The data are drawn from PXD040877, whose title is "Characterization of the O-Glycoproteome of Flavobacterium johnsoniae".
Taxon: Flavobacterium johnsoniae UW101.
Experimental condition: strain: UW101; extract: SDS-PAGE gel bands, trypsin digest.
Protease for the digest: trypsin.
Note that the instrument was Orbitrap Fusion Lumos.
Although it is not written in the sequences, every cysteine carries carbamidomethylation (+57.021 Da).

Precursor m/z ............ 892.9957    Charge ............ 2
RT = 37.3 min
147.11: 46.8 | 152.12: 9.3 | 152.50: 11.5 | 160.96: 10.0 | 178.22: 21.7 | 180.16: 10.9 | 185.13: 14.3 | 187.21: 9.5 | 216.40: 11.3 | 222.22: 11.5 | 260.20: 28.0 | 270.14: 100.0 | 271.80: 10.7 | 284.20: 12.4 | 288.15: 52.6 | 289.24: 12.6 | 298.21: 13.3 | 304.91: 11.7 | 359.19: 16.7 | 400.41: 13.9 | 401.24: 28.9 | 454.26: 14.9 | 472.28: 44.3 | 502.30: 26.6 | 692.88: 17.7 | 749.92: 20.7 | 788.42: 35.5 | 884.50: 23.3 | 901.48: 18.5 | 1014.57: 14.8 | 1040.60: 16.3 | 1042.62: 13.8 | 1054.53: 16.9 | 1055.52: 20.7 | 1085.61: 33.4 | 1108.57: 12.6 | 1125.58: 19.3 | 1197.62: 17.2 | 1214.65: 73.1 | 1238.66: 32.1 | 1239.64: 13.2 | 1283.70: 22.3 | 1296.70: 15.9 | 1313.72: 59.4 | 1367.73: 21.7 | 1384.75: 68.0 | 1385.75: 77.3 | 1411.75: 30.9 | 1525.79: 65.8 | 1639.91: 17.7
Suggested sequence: SSLLAVEALRNEGANIK (confident, 99%)
Calculated mass: 1783.9792 Da
Backbone bonds with an ion: 12 of 16
Source protein: Orotate phosphoribosyltransferase (pyrE, A5FGN8)
Protein positions: 134-150
Residues the ladder does not order: S1-L3, N11-E12, G13-A14
Peak labels:
147.11: 46.8 [y1] | 152.12: 9.3 [unknown] | 152.50: 11.5 [unknown] | 160.96: 10.0 [unknown] | 178.22: 21.7 [unknown] | 180.16: 10.9 [unknown] | 185.13: 14.3 [internal LA] | 187.21: 9.5 [unknown] | 216.40: 11.3 [unknown] | 222.22: 11.5 [unknown] | 260.20: 28.0 [y2] | 270.14: 100.0 [b3-H2O] | 271.80: 10.7 [unknown] | 284.20: 12.4 [internal LAV] | 288.15: 52.6 [b3] | 289.24: 12.6 [unknown] | 298.21: 13.3 [internal LLA] | 304.91: 11.7 [unknown] | 359.19: 16.7 [unknown] | 400.41: 13.9 [unknown] | 401.24: 28.9 [b4] | 454.26: 14.9 [b5-H2O] | 472.28: 44.3 [b5] | 502.30: 26.6 [y5] | 692.88: 17.7 [y13^2+] | 749.92: 20.7 [unknown] | 788.42: 35.5 [unknown] | 884.50: 23.3 [b9] | 901.48: 18.5 [y8] | 1014.57: 14.8 [y9] | 1040.60: 16.3 [b10] | 1042.62: 13.8 [unknown] | 1054.53: 16.9 [unknown] | 1055.52: 20.7 [unknown] | 1085.61: 33.4 [y10] | 1108.57: 12.6 [unknown] | 1125.58: 19.3 [unknown] | 1197.62: 17.2 [y11-NH3] | 1214.65: 73.1 [y11] | 1238.66: 32.1 [unknown] | 1239.64: 13.2 [unknown] | 1283.70: 22.3 [b12] | 1296.70: 15.9 [y12-NH3] | 1313.72: 59.4 [y12] | 1367.73: 21.7 [y13-NH3] | 1384.75: 68.0 [y13] | 1385.75: 77.3 [y13 isotope] | 1411.75: 30.9 [b14] | 1525.79: 65.8 [b15] | 1639.91: 17.7 [unknown]